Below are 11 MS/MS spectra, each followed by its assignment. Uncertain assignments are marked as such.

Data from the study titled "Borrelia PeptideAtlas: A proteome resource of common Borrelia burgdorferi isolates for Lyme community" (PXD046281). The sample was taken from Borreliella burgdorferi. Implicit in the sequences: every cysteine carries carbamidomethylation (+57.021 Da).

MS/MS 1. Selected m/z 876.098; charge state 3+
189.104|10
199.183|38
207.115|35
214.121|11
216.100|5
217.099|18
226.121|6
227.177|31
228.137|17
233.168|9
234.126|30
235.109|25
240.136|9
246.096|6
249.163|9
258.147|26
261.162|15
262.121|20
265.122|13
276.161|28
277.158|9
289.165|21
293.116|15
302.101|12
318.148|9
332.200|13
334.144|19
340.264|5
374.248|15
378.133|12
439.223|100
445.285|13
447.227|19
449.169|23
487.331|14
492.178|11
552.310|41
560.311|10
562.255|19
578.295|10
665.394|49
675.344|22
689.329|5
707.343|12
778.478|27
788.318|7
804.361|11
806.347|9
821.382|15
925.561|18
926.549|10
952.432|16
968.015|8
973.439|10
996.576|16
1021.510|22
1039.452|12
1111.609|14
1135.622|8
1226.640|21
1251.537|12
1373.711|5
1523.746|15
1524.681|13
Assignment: FSTNKENMSVNFDDAFILIYEK isolated at M+1, 70%; or FSTNKENMSVN(+0.98)FDDAFILIYEK, 15%
Measured neutral mass: 2625.272 Da (M+1 peak)
Assignments (top candidate):
189.104|10 = ?
199.183|38 = int. IL-CO
207.115|35 = a2
214.121|11 = int. VN
216.100|5 = int. TN
217.099|18 = b2-H2O
226.121|6 = ?
227.177|31 = int. IL
228.137|17 = ?
233.168|9 = int. FI-CO
234.126|30 = int. NF-CO
235.109|25 = b2
240.136|9 = ?
246.096|6 = int. NM
249.163|9 = int. IY-CO
258.147|26 = y2-H2O
261.162|15 = int. FI
262.121|20 = int. NF
265.122|13 = int. YE-CO
276.161|28 = y2
277.158|9 = int. IY
289.165|21 = ?
293.116|15 = int. YE
302.101|12 = int. DDA
318.148|9 = b3-H2O
332.200|13 = int. AFI
334.144|19 = int. DAF
340.264|5 = int. ILI
374.248|15 = int. FIL
378.133|12 = int. FDD
439.223|100 = y3
445.285|13 = int. AFIL
447.227|19 = int. DAFI
449.169|23 = int. FDDA
487.331|14 = int. FILI
492.178|11 = int. NFDD
552.310|41 = y4
560.311|10 = ?
562.255|19 = ?
578.295|10 = b5
665.394|49 = y5
675.344|22 = ?
689.329|5 = b6-H2O
707.343|12 = b6
778.478|27 = y6
788.318|7 = ?
804.361|11 = b7-NH3
806.347|9 = b14-H2O++
821.382|15 = b7
925.561|18 = y7
926.549|10 = y7 13C
952.432|16 = b8
968.015|8 = ?
973.439|10 = ?
996.576|16 = y8
1021.510|22 = ?
1039.452|12 = b9
1111.609|14 = y9
1135.622|8 = ?
1226.640|21 = y10
1251.537|12 = ?
1373.711|5 = y11
1523.746|15 = ?
1524.681|13 = ?

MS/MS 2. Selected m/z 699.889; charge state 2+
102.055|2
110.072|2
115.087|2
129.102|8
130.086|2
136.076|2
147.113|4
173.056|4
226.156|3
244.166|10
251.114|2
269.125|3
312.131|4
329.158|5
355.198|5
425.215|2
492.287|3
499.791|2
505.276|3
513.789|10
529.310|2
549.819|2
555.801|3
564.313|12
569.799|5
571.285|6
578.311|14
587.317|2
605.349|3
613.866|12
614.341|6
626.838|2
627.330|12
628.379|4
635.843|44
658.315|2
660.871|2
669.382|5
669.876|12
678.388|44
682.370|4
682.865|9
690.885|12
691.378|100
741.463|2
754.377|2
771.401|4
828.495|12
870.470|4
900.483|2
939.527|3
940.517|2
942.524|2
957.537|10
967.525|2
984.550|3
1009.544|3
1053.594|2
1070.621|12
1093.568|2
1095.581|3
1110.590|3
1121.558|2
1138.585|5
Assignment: (+42.01)-ERIESIVREPK isolated at M+1, 90%
Mods: acetylation on the N-terminus; Measured neutral mass: 1397.763 Da (M+1 peak)
Assignments:
102.055|2 = imm. E
110.072|2 = ?
115.087|2 = ?
129.102|8 = y1-H2O
130.086|2 = y1-NH3
136.076|2 = ?
147.113|4 = y1
173.056|4 = ?
226.156|3 = y2-H2O
244.166|10 = y2
251.114|2 = ?
269.125|3 = ?
312.131|4 = ?
329.158|5 = ?
355.198|5 = y3-H2O
425.215|2 = ?
492.287|3 = ?
499.791|2 = ?
505.276|3 = ?
513.789|10 = ?
529.310|2 = y4
549.819|2 = ?
555.801|3 = ?
564.313|12 = ?
569.799|5 = ?
571.285|6 = ?
578.311|14 = ?
587.317|2 = ?
605.349|3 = y10-NH3++
613.866|12 = y10++
614.341|6 = ?
626.838|2 = ?
627.330|12 = ?
628.379|4 = y5
635.843|44 = ?
658.315|2 = ?
660.871|2 = ?
669.382|5 = ?
669.876|12 = ?
678.388|44 = ?
682.370|4 = ?
682.865|9 = ?
690.885|12 = prec-NH3++
691.378|100 = prec-NH3++ 13C
741.463|2 = y6
754.377|2 = ?
771.401|4 = ?
828.495|12 = y7
870.470|4 = ?
900.483|2 = ?
939.527|3 = y8-H2O
940.517|2 = y8-NH3
942.524|2 = ?
957.537|10 = y8
967.525|2 = ?
984.550|3 = ?
1009.544|3 = ?
1053.594|2 = y9-NH3
1070.621|12 = y9
1093.568|2 = ?
1095.581|3 = ?
1110.590|3 = ?
1121.558|2 = ?
1138.585|5 = ?

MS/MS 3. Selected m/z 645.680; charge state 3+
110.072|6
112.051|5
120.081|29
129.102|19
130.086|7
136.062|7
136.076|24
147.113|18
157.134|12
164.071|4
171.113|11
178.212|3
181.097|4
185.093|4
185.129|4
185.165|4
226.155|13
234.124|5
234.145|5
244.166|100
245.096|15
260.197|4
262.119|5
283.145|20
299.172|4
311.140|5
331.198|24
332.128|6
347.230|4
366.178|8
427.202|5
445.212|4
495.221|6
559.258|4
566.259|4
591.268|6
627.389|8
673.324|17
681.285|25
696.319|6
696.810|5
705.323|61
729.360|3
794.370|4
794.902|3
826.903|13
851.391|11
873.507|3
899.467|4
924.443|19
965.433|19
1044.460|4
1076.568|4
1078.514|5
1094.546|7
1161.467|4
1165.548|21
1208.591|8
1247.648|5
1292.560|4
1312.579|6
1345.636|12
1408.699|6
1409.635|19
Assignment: unassigned
Measured neutral mass: 1934.018 Da

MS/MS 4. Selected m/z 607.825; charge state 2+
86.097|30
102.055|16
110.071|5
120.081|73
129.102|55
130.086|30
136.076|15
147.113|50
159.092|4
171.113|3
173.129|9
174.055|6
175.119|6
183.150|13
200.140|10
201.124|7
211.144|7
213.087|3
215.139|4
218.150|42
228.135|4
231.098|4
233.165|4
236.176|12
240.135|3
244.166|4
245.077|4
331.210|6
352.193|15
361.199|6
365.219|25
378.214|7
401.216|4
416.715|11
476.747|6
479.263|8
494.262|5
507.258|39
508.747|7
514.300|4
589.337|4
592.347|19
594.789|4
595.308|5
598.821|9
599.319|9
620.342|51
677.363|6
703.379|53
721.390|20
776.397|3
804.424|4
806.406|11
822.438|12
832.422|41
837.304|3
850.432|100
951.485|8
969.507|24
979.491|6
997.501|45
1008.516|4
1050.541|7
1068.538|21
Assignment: (+42.01)-KRQM(+15.99)TFFAK, 90%
Mods: acetylation on the N-terminus and oxidation on M4; Measured neutral mass: 1213.635 Da
Assignments:
86.097|30 = ?
102.055|16 = ?
110.071|5 = ?
120.081|73 = imm. F
129.102|55 = y1-H2O
130.086|30 = y1-NH3
136.076|15 = ?
147.113|50 = y1
159.092|4 = ?
171.113|3 = b1
173.129|9 = ?
174.055|6 = ?
175.119|6 = ?
183.150|13 = ?
200.140|10 = y2-H2O
201.124|7 = y2-NH3
211.144|7 = ?
213.087|3 = ?
215.139|4 = ?
218.150|42 = y2
228.135|4 = ?
231.098|4 = ?
233.165|4 = ?
236.176|12 = ?
240.135|3 = ?
244.166|4 = ?
245.077|4 = ?
331.210|6 = ?
352.193|15 = b5++
361.199|6 = ?
365.219|25 = y3
378.214|7 = ?
401.216|4 = ?
416.715|11 = b6-H2O++
476.747|6 = ?
479.263|8 = ?
494.262|5 = ?
507.258|39 = ?
508.747|7 = ?
514.300|4 = ?
589.337|4 = ?
592.347|19 = ?
594.789|4 = ?
595.308|5 = y5-H2O
598.821|9 = prec-H2O++
599.319|9 = prec-NH3++
620.342|51 = ?
677.363|6 = ?
703.379|53 = b5
721.390|20 = ?
776.397|3 = ?
804.424|4 = ?
806.406|11 = ?
822.438|12 = a6
832.422|41 = b6-H2O
837.304|3 = ?
850.432|100 = b6
951.485|8 = ?
969.507|24 = a7
979.491|6 = b7-H2O
997.501|45 = b7
1008.516|4 = ?
1050.541|7 = b8-H2O
1068.538|21 = b8

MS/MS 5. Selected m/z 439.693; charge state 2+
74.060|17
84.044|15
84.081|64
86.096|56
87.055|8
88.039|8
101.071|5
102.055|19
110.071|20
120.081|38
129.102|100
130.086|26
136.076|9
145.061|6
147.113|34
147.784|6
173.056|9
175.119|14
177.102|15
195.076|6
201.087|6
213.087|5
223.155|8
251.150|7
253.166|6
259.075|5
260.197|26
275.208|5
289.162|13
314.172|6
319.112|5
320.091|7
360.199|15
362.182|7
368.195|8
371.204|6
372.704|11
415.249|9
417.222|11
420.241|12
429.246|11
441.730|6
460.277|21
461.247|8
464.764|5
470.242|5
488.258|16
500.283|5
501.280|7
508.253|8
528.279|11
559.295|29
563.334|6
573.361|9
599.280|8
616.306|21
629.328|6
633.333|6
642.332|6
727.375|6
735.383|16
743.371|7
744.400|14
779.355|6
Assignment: unassigned
Measured neutral mass: 877.371 Da

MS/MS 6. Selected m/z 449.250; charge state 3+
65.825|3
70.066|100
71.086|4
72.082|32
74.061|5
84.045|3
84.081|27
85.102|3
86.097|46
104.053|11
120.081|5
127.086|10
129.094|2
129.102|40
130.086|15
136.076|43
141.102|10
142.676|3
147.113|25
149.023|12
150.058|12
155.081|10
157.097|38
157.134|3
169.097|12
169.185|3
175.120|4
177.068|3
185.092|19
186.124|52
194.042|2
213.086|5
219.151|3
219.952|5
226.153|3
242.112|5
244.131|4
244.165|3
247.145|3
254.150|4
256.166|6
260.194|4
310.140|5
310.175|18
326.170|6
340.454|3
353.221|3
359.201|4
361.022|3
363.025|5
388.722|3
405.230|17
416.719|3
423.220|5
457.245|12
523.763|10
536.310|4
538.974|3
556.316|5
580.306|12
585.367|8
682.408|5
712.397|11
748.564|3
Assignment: (+42.01)-IHRSPGVVFYK isolated at M+1, 90%
Mods: acetylation on the N-terminus; Measured neutral mass: 1344.728 Da (M+1 peak)
Assignments:
65.825|3 = ?
70.066|100 = imm. P
71.086|4 = ?
72.082|32 = imm. V
74.061|5 = y1++
84.045|3 = ?
84.081|27 = imm. K-NH3
85.102|3 = ?
86.097|46 = imm. L/I
104.053|11 = ?
120.081|5 = imm. F
127.086|10 = int. PG-CO
129.094|2 = ?
129.102|40 = y1-H2O
130.086|15 = y1-NH3
136.076|43 = imm. Y
141.102|10 = ?
142.676|3 = ?
147.113|25 = y1
149.023|12 = ?
150.058|12 = ?
155.081|10 = int. PG
157.097|38 = int. GV
157.134|3 = ?
169.097|12 = ?
169.185|3 = ?
175.120|4 = ?
177.068|3 = ?
185.092|19 = int. SP
186.124|52 = ?
194.042|2 = ?
213.086|5 = ?
219.151|3 = int. VF-CO
219.952|5 = ?
226.153|3 = ?
242.112|5 = int. SPG
244.131|4 = ?
244.165|3 = ?
247.145|3 = int. VF
254.150|4 = int. PGV
256.166|6 = int. GVV
260.194|4 = ?
310.140|5 = ?
310.175|18 = y2
326.170|6 = ?
340.454|3 = ?
353.221|3 = int. PGVV
359.201|4 = ?
361.022|3 = ?
363.025|5 = ?
388.722|3 = ?
405.230|17 = y7++
416.719|3 = ?
423.220|5 = ?
457.245|12 = y3
523.763|10 = ?
536.310|4 = b4
538.974|3 = ?
556.316|5 = y4
580.306|12 = ?
585.367|8 = ?
682.408|5 = ?
712.397|11 = y6
748.564|3 = ?

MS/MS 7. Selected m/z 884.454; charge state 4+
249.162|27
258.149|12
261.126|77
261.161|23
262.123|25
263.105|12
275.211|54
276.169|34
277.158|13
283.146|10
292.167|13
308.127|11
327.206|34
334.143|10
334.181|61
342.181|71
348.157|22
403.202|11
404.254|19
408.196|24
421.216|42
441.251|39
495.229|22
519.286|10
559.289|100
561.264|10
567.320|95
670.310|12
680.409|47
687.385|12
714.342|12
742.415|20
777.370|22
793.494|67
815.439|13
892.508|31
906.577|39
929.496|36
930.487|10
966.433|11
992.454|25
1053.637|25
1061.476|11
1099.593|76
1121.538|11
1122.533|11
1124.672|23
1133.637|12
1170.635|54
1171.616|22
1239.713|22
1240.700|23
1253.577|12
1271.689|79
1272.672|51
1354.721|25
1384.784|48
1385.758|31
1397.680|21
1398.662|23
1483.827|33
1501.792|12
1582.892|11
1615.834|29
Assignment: no reliable match
Measured neutral mass: 3533.787 Da

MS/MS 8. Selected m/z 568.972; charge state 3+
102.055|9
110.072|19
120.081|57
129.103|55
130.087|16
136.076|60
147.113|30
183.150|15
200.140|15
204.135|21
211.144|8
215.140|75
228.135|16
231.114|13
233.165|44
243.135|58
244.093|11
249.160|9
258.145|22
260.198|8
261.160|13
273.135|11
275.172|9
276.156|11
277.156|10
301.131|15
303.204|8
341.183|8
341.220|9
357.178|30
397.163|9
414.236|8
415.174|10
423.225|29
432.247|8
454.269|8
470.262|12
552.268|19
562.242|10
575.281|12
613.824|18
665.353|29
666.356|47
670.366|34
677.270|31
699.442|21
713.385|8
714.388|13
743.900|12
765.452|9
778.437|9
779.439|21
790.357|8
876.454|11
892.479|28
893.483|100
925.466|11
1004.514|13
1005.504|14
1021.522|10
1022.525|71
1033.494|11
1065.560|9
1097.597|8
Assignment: none found
Measured neutral mass: 1703.894 Da

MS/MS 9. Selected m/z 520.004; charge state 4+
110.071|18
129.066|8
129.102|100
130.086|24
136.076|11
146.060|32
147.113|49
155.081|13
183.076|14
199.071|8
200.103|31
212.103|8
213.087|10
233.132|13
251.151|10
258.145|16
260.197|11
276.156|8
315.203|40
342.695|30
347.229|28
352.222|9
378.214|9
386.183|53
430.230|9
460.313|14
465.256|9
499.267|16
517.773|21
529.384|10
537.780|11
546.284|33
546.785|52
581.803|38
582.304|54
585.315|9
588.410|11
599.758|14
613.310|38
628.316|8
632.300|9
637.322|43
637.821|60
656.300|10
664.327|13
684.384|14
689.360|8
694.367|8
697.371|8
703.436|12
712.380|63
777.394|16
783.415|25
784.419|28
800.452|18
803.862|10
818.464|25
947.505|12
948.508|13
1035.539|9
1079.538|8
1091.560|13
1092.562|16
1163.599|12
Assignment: unknown
Measured neutral mass: 2075.987 Da

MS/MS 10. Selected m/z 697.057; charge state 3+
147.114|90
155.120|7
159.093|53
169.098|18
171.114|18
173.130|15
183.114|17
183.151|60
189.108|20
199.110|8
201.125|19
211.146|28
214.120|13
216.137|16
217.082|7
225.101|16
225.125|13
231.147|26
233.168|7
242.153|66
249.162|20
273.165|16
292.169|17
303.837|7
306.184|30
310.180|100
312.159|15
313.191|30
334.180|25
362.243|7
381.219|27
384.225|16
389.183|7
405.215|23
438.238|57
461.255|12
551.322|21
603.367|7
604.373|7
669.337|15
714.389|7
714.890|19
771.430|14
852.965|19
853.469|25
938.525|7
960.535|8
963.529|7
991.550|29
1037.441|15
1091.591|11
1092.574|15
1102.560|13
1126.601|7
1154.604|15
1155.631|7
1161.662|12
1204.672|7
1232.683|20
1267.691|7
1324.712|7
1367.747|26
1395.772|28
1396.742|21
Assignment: (+42.01)-AAAKYLGLRPYQYLGAYK isolated at M+1, 98%
Mods: acetylation on the N-terminus; Measured neutral mass: 2088.149 Da (M+1 peak)
Assignments:
147.114|90 = y1
155.120|7 = ?
159.093|53 = ?
169.098|18 = ?
171.114|18 = ?
173.130|15 = ?
183.114|17 = ?
183.151|60 = ?
189.108|20 = ?
199.110|8 = ?
201.125|19 = ?
211.146|28 = ?
214.120|13 = ?
216.137|16 = ?
217.082|7 = ?
225.101|16 = ?
225.125|13 = ?
231.147|26 = ?
233.168|7 = ?
242.153|66 = int. LGA
249.162|20 = ?
273.165|16 = ?
292.169|17 = y2-H2O
303.837|7 = ?
306.184|30 = ?
310.180|100 = y2
312.159|15 = ?
313.191|30 = ?
334.180|25 = int. YLG
362.243|7 = ?
381.219|27 = y3
384.225|16 = b4
389.183|7 = int. PYQ
405.215|23 = int. QYL
438.238|57 = y4
461.255|12 = ?
551.322|21 = y5
603.367|7 = ?
604.373|7 = ?
669.337|15 = ?
714.389|7 = y6
714.890|19 = y12++
771.430|14 = y13++
852.965|19 = y14++
853.469|25 = y14++ 13C
938.525|7 = ?
960.535|8 = ?
963.529|7 = ?
991.550|29 = ?
1037.441|15 = ?
1091.591|11 = ?
1092.574|15 = ?
1102.560|13 = y9
1126.601|7 = ?
1154.604|15 = ?
1155.631|7 = ?
1161.662|12 = ?
1204.672|7 = ?
1232.683|20 = ?
1267.691|7 = ?
1324.712|7 = ?
1367.747|26 = ?
1395.772|28 = ?
1396.742|21 = ?

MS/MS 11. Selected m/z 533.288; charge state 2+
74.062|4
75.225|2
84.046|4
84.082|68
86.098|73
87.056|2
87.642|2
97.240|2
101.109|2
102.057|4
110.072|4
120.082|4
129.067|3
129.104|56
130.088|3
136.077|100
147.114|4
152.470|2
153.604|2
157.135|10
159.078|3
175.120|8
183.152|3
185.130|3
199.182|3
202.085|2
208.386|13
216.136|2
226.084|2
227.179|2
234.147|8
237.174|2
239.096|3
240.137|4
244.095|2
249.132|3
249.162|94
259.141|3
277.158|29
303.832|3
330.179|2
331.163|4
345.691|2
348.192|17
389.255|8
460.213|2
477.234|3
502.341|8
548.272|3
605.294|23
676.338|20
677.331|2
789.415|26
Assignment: KM(+15.99)ESILNSK, 99%
Mods: oxidation on M2; Measured neutral mass: 1064.561 Da
Assignments:
74.062|4 = ?
75.225|2 = ?
84.046|4 = imm. E-H2O
84.082|68 = imm. K-NH3
86.098|73 = imm. L/I
87.056|2 = imm. N
87.642|2 = ?
97.240|2 = ?
101.109|2 = a1
102.057|4 = imm. E
110.072|4 = ?
120.082|4 = ?
129.067|3 = ?
129.104|56 = y1-H2O
130.088|3 = y1-NH3
136.077|100 = ?
147.114|4 = y1
152.470|2 = ?
153.604|2 = ?
157.135|10 = ?
159.078|3 = ?
175.120|8 = ?
183.152|3 = ?
185.130|3 = ?
199.182|3 = ?
202.085|2 = ?
208.386|13 = ?
216.136|2 = y2-H2O
226.084|2 = ?
227.179|2 = ?
234.147|8 = y2
237.174|2 = ?
239.096|3 = ?
240.137|4 = ?
244.095|2 = ?
249.132|3 = ?
249.162|94 = ?
259.141|3 = ?
277.158|29 = ?
303.832|3 = ?
330.179|2 = y3-H2O
331.163|4 = y3-NH3
345.691|2 = ?
348.192|17 = y3
389.255|8 = ?
460.213|2 = ?
477.234|3 = ?
502.341|8 = ?
548.272|3 = ?
605.294|23 = b5
676.338|20 = ?
677.331|2 = ?
789.415|26 = ?